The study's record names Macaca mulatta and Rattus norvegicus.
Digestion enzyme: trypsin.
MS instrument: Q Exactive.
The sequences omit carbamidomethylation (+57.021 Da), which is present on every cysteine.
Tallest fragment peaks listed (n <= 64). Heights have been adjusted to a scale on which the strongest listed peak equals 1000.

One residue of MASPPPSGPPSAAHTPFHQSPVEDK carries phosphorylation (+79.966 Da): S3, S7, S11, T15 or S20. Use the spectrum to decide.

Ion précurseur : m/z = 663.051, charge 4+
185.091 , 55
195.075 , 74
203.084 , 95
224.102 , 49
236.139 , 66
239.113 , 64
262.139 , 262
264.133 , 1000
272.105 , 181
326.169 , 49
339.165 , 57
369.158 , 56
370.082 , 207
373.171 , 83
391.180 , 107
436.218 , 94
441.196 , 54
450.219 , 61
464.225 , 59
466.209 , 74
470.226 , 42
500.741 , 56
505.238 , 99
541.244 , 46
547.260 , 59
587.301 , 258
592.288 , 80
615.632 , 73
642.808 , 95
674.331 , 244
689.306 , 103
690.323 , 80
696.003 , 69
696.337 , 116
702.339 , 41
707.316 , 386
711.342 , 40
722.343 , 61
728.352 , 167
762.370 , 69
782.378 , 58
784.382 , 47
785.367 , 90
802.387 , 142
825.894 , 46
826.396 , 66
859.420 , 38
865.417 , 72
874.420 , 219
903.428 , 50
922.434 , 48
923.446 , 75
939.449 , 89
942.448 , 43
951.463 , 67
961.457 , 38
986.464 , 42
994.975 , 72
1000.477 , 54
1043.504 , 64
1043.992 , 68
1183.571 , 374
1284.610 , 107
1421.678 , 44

Compatible with b3 at 370.082, y21^3 at 728.352 and y19^2 at 994.975: S3. Not compatible: S7. On the basis of b3 at 370.082, y21^3 at 728.352 and y16^2 at 874.420, the site that fits is S3, not S11. The ion evidence from b3 at 370.082, y21^3 at 728.352 and y16^2 at 874.420 matches a modified S3 and not a modification on T15. Assigned site S3: MAS[+79.9663]PPPSGPPSAAHTPFHQSPVEDK.

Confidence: 0.99
Explained peaks: internal PS at 185.091, b2 at 203.084, internal HT at 239.113, y2 at 262.139, b3-H3PO4 at 272.105, internal PVE at 326.169, internal PPSG at 339.165, b4-H3PO4 at 369.158, b3 at 370.082, y3-H2O at 373.171, y3 at 391.180, internal PPPSG at 436.218, internal PVED at 441.196, internal PSAAH at 464.225, b5-H3PO4 at 466.209, y8^2 at 470.226, y5 at 587.301, y10^2 at 592.288, y17^3 at 615.632, y11^2 at 642.808, y6 at 674.331, y20^3 at 696.003, y20^3+i at 696.337, y12-H2O^2 at 702.339, b8-H3PO4 at 707.316, y12^2 at 711.342, y21^3 at 728.352, y14^2 at 782.378, y7-H2O at 784.382, y7-NH3 at 785.367, y7 at 802.387, y15^2 at 825.894, y15^2+i at 826.396, y16-H2O^2 at 865.417, y16^2 at 874.420, y8 at 939.449, y18-H2O^2 at 942.448, y18^2 at 951.463, y19-NH3^2 at 986.464, y19^2 at 994.975, y20^2 at 1043.504, y10 at 1183.571, y11 at 1284.610, y12 at 1421.678